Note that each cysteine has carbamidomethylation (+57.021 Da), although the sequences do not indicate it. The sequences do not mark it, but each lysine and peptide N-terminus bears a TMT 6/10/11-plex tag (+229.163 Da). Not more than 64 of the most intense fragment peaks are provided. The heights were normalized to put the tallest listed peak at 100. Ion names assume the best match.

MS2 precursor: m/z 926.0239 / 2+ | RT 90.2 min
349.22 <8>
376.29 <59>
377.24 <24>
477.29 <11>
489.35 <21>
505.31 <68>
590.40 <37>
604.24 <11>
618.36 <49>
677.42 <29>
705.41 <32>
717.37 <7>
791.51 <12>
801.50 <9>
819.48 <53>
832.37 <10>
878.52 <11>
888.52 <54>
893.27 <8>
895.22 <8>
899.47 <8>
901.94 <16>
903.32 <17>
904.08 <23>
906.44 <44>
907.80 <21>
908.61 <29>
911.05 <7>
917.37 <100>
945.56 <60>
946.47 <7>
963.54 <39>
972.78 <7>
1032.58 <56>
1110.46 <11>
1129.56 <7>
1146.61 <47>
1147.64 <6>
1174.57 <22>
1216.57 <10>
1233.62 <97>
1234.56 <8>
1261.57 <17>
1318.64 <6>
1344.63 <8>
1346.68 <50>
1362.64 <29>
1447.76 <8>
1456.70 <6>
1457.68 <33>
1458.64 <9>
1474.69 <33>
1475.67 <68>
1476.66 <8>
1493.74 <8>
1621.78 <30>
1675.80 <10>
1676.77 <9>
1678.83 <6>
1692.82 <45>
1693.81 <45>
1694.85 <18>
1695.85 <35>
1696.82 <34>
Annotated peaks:
ion	m/z
y(1) +K	376.29
y(2) +I	489.35
y(4) +ST	677.42
y(5) +N	791.51
y(6) +P	888.52
y(7) +G	945.56
y(8) +S	1032.58
y(9) +N	1146.61
y(10) +S	1233.62
y(11) +L	1346.68
y(12) +Q	1474.69
b(1) +F	377.24
b(2) +Q	505.31
b(3) +L	618.36
b(4) +S	705.41
b(5) +N	819.48
b(6) +S	906.44
b(7) +G	963.54
b(9) +PN	1174.57
b(10) +S	1261.57
b(11) +T	1362.64
b(12) +I	1475.67
y(9)-NH3	1129.56
y(10)-NH3	1216.57
y(12)-H2O	1456.70
b(5)-H2O	801.50
b(11)-H2O	1344.63
a(1)	349.22
a(2)	477.29
a(6)	878.52
a(12)	1447.76
y(3) or a(3)	590.40
precursor-H2O^2	917.37
y(9) 13C	1147.64
y(10) 13C	1234.56
b(12) 13C	1476.66
Top candidate: FQLSNSGPNSTIK (99%)
Mods: only the fixed ones
Calculated monoisotopic mass: 1850.0304 Da
Precursor error: +1.6 ppm
Intensity explained: 72%
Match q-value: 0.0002
Source protein: Extended synaptotagmin-2 (ESYT2, A0FGR8)
Taxon: Homo sapiens
Observed mass: 1850.033 Da
Residues the ladder does not order: none

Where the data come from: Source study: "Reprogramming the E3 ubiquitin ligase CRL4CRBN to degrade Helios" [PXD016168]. The specimen is from Homo sapiens. The sample: run type: fraction series; strain: Jurkat; material: cells; health: T-cell acute lymphoblastic leukemia cell line; time: 4 hours; tmt channels: vehicle (DMSO) x3, ALV1 1 µM, ALV2 1 µM; fraction: 1. The digest was prepared with trypsin. Measured on Orbitrap Fusion Lumos (CID). Fragment m/z values are accurate only to about 0.5.